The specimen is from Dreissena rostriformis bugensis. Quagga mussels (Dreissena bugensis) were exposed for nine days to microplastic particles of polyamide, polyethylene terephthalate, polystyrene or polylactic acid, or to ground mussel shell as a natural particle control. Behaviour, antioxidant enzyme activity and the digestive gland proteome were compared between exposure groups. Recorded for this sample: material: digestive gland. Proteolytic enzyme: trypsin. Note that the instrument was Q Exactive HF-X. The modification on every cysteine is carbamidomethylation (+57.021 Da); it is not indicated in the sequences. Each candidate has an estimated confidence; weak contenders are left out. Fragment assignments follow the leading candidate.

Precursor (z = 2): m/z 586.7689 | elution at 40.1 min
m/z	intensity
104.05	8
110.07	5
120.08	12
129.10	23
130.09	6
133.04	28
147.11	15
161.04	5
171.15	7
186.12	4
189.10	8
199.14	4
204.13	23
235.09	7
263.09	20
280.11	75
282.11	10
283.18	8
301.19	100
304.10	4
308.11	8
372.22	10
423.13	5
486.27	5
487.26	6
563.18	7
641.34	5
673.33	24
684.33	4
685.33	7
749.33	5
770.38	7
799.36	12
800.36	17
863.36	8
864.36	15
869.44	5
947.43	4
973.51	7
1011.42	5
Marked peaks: 641.34 [y5], 770.38 [y6 +E], 869.44 [y7 +V], 304.10 [b3 +DGM], 104.05 [immonium M], 110.07 [immonium H]
ID: DGMVETHVER (90%)
Modified residues: none; Monoisotopic mass: 1171.5292 Da; Error: -5.0 ppm; Matched intensity: 6%; Backbone bonds with an ion: 3 of 9; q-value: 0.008; Measured neutral mass: 1171.523 Da